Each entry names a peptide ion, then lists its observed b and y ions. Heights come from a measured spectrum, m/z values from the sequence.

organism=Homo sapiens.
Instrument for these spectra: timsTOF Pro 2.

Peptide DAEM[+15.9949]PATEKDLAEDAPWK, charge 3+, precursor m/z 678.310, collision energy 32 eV
[
pico 316.114 intens. 76 [b3]
pico 333.192 intens. 41 [y2]
pico 430.245 intens. 34 [y3]
pico 463.149 intens. 20 [b4]
pico 501.282 intens. 46 [y4]
pico 586.801 intens. 23 [y10^2]
pico 609.271 intens. 23 [b11^2]
pico 616.309 intens. 27 [y5]
pico 631.239 intens. 22 [b6]
pico 701.846 intens. 28 [y12^2]
pico 732.287 intens. 38 [b7]
pico 737.365 intens. 22 [y13^2]
pico 745.352 intens. 9 [y6]
pico 785.891 intens. 100 [y14^2]
pico 816.389 intens. 46 [y7]
pico 859.409 intens. 25 [y15^2]
pico 923.930 intens. 26 [y16^2]
pico 929.473 intens. 20 [y8]
pico 1044.500 intens. 2 [y9]
pico 1104.451 intens. 17 [b10]
pico 1217.535 intens. 19 [b11]
]

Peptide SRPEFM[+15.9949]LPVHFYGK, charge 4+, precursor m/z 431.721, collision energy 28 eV
[
pico 367.198 intens. 72 [y3]
pico 424.227 intens. 100 [y7^2]
pico 514.266 intens. 53 [y4]
pico 651.325 intens. 73 [y5]
pico 750.393 intens. 40 [y6]
]

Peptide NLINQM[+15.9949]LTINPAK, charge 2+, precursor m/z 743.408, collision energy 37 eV
[
pico 315.203 intens. 100 [y3]
pico 429.246 intens. 86 [y4]
pico 455.261 intens. 47 [b4]
pico 542.330 intens. 97 [y5]
pico 583.320 intens. 74 [b5]
pico 643.377 intens. 27 [y6]
pico 730.355 intens. 35 [b6]
pico 756.461 intens. 81 [y7]
pico 903.497 intens. 86 [y8]
pico 1145.598 intens. 57 [y10]
pico 1258.682 intens. 61 [y11]
]

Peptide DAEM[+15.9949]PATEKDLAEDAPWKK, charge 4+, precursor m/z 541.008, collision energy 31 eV
[
pico 275.208 intens. 41 [y2]
pico 316.114 intens. 78 [b3]
pico 372.706 intens. 63 [y6^2]
pico 461.287 intens. 21 [y3]
pico 463.149 intens. 40 [b4]
pico 472.745 intens. 43 [y8^2]
pico 529.287 intens. 42 [y9^2]
pico 558.340 intens. 68 [y4]
pico 560.202 intens. 39 [b5]
pico 609.271 intens. 27 [b11^2]
pico 629.377 intens. 100 [y5]
pico 650.848 intens. 43 [y11^2]
pico 715.370 intens. 35 [y12^2]
pico 744.404 intens. 30 [y6]
pico 765.894 intens. 46 [y13^2]
pico 801.412 intens. 35 [y14^2]
pico 849.938 intens. 62 [y15^2]
pico 873.446 intens. 49 [y7]
pico 944.484 intens. 25 [y8]
pico 989.424 intens. 40 [b9]
pico 1172.595 intens. 19 [y10]
]

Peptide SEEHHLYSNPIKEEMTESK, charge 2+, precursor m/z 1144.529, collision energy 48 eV
[
pico 483.183 intens. 83 [b4]
pico 733.326 intens. 60 [b6]
pico 853.361 intens. 26 [y7]
pico 896.390 intens. 100 [b7]
pico 1097.465 intens. 38 [b9]
]

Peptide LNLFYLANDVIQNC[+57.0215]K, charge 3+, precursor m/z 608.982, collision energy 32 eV
[
pico 421.186 intens. 60 [y3]
pico 549.245 intens. 83 [y4]
pico 651.350 intens. 72 [b5]
pico 662.329 intens. 100 [y5]
pico 764.434 intens. 99 [b6]
pico 1061.504 intens. 68 [y9]
pico 1064.541 intens. 11 [b9]
]